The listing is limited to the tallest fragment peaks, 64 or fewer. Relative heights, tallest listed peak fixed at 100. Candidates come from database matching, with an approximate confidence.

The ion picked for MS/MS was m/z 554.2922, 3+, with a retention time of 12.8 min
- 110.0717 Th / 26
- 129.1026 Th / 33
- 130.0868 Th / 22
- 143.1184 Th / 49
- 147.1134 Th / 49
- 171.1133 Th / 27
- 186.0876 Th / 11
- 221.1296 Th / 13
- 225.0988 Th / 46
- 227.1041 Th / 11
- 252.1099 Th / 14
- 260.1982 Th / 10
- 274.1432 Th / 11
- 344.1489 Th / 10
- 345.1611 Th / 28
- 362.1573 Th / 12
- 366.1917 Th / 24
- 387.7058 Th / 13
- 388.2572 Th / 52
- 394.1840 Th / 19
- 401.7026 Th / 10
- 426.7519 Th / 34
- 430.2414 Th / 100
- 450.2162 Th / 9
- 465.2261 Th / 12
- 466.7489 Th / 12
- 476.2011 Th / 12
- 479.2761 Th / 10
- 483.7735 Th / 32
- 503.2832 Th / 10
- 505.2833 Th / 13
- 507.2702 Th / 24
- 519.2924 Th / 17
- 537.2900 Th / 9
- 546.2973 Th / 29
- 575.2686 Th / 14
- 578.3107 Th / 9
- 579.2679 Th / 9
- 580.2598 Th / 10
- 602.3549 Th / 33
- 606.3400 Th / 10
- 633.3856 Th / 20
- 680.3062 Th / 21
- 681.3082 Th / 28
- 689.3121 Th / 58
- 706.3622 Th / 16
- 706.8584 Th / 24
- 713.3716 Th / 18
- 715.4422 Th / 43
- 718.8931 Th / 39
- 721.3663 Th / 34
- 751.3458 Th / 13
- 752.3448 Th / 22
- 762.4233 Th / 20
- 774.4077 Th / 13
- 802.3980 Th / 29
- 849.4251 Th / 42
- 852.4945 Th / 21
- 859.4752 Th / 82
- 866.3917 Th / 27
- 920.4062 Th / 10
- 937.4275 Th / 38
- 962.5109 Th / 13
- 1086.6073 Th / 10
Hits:
1) SHHNVGGLPEKMNLK - secure
Modified residues: none | Molecular formula: C71H117N23O21S | Calculated mass: 1659.8515 Da | Bonds covered: 11 of 14 | Source protein: GMP synthase [glutamine-hydrolyzing] (guaA, Q72D86) | Precursor neutral mass: 1659.855 Da | Residues whose order the peaks leave open: S1-H2, M12-N13
Ion assignments: y(1) 147.1134; y(2) 260.1982; y(4) 505.2833; y(5) 633.3856; y(6) 762.4233; y(7) 859.4752; y(7)(2+) 430.2414; y(10) 1086.6073; y(13)(2+) 718.8931; b(2) 225.0988; b(3) 362.1573; b(4) 476.2011; b(5) 575.2686; b(7) 689.3121; b(7)(2+) 345.1611; b(8) 802.3980; b(8)(2+) 401.7026; y(1)-18 129.1026; y(1)-17 130.0868; b(3)-18 344.1489; a(8) 774.4077; PEKMNL internal 713.3716; immonium H 110.0717
Probable second peptide in the scan: AANHLVDAGIK [z=2] - y(4) 388.2572; b(4) 394.1840; y(5) 503.2832; b(5) 507.2702; y(6) 602.3549; b(6) 606.3400; y(7) 715.4422; b(7) 721.3663; b(9) 849.4251; y(8) 852.4945; b(10) 962.5109

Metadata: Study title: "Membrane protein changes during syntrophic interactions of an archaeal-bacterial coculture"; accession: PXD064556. The study covers Nitratidesulfovibrio vulgaris str. Hildenborough and Methanococcus maripaludis S2. Conditions of this sample: material: whole cells; medium: CCMA medium, anaerobic, 37 °C; time: stationary phase. Digestion protease: trypsin. Spectra were recorded on Orbitrap Exploris 480 using HCD fragmentation.